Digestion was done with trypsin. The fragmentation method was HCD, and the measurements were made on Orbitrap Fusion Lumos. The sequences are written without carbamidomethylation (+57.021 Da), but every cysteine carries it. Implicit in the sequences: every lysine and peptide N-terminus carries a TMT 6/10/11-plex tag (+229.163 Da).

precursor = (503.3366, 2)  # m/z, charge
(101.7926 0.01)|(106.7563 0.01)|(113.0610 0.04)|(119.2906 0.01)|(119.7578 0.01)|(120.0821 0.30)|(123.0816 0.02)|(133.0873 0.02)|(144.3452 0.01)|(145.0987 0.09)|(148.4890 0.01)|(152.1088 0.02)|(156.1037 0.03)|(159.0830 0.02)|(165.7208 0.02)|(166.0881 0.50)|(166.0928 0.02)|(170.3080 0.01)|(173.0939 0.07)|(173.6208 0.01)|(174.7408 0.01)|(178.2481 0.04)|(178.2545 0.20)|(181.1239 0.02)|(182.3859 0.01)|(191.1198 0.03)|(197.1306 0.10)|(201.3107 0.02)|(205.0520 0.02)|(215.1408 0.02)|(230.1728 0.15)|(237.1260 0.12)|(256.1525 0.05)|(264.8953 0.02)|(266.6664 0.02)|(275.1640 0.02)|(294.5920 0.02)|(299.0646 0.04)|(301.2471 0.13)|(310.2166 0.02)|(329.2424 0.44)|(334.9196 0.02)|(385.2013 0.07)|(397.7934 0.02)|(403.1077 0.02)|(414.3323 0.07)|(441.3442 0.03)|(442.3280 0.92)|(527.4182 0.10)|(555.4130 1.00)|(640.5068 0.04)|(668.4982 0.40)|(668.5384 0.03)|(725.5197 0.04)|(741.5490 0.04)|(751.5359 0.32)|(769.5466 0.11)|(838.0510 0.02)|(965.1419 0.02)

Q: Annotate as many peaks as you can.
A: F immonium = 120.0821; internal TA-CO = 145.0987; y(1) = 166.0881; internal TA = 173.0939; internal LT-H2O = 197.1306; internal LT = 215.1408; tag ion = 230.1728; y(2) = 237.1260; a(1) = 301.2471; b(1) = 329.2424; a(2) = 414.3323; b(2) = 442.3280; a(3) = 527.4182; b(3) = 555.4130; a(4) = 640.5068; b(4) = 668.4982; a(5) = 741.5490; b(5)-H2O = 751.5359; b(5) = 769.5466

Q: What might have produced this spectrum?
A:
* VIILTAF [very strong]

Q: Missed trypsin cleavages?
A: No missed cleavages.

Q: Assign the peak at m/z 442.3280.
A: m/z 442.3280 represents b(2), namely the first 2 residues (VI), charge 1+.

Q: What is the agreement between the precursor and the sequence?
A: m/z (calc) = 503.3309; error = +11.3 ppm.